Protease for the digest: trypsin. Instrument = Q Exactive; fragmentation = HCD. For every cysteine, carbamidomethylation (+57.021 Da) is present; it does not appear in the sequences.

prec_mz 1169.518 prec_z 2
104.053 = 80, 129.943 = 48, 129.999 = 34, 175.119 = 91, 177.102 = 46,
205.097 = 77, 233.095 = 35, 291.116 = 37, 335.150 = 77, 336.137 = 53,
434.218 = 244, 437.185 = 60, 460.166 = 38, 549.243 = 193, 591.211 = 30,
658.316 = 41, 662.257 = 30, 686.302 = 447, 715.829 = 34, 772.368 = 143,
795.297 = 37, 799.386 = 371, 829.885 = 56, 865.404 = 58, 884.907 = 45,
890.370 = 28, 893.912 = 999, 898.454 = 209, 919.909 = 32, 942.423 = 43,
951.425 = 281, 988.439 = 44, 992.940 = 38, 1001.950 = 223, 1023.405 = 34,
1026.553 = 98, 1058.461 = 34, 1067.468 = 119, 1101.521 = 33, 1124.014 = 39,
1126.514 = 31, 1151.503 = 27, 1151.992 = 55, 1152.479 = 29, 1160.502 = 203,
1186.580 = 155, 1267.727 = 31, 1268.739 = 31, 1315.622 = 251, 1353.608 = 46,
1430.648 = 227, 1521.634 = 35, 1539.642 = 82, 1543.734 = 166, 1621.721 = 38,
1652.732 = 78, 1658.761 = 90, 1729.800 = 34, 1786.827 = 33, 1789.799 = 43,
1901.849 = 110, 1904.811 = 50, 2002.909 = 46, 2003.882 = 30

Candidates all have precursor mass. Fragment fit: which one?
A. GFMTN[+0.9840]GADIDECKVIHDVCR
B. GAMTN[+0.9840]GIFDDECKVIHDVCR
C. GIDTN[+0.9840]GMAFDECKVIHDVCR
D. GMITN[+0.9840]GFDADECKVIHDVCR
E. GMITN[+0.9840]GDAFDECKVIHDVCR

Answer: A

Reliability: 0.99
Interpreted peaks: 104.053 = immonium M; 175.119 = y(1); 177.102 = a(2); 205.097 = b(2); 233.095 = internal-MT; 335.150 = y(2); 336.137 = b(3); 434.218 = y(3); 437.185 = b(4); 549.243 = y(4); 658.316 = y(10)++; 662.257 = b(7)-H2O; 686.302 = y(5); 715.829 = y(11)++; 772.368 = y(12)++; 795.297 = b(8); 799.386 = y(6); 829.885 = y(13)++; 865.404 = y(14)++; 884.907 = y(15)-H2O++; 890.370 = b(9)-H2O; 893.912 = y(15)++; 898.454 = y(7); 942.423 = y(16)-H2O++; 951.425 = y(16)++; 992.940 = y(17)-H2O++; 1001.950 = y(17)++; 1023.405 = b(10); 1026.553 = y(8); 1058.461 = y(18)-H2O++; 1067.468 = y(18)++; 1160.502 = precursor-H2O++; 1186.580 = y(9); 1315.622 = y(10); 1430.648 = y(11); 1521.634 = b(14)-H2O; 1539.642 = b(14); 1543.734 = y(12); 1652.732 = b(15); 1658.761 = y(13); 1729.800 = y(14); 1786.827 = y(15); 1789.799 = b(16); 1901.849 = y(16); 1904.811 = b(17); 2002.909 = y(17); 2003.882 = b(18)